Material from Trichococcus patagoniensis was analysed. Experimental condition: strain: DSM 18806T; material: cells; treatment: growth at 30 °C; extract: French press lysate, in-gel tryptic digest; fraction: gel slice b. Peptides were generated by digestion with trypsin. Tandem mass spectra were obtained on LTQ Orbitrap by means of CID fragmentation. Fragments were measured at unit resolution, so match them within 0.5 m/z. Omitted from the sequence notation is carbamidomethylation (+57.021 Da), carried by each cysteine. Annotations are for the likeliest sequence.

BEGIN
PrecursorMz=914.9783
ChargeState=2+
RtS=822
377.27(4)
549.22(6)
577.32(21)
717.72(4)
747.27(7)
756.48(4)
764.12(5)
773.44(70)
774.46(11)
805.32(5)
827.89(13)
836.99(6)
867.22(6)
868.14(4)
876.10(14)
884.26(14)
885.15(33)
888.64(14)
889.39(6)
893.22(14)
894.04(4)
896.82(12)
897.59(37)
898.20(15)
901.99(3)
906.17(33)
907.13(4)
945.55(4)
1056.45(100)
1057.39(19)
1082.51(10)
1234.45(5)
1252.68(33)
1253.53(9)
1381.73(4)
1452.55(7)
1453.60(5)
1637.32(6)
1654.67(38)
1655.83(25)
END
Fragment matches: [(773.44, "y6"), (888.64, "y7"), (945.55, "y8"), (1082.51, "y9"), (1252.68, "y11"), (1452.55, "y13"), (377.27, "b3"), (577.32, "b5"), (747.27, "b7"), (884.26, "b8"), (1056.45, "b10"), (764.12, "b14²⁺"), (1654.67, "b15"), (827.89, "b15²⁺"), (756.48, "y6-NH3"), (1234.45, "y11-H2O"), (867.22, "b8-NH3"), (549.22, "a5"), (906.17, "prec-H2O²⁺"), (774.46, "y6+i"), (868.14, "b8-NH3+i"), (1057.39, "b10+i"), (1453.60, "y13+i"), (1655.83, "b15+i")]
Likeliest peptide: GYRAEGIHGDLTQQKR (confident, 99%)
PTMs: none; Formula: C77H125N27O25; Theoretical neutral mass: 1827.9340 Da; Bond coverage: 8 of 15; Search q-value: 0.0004; Organism: Trichococcus patagoniensis; Precursor neutral mass: 1827.942 Da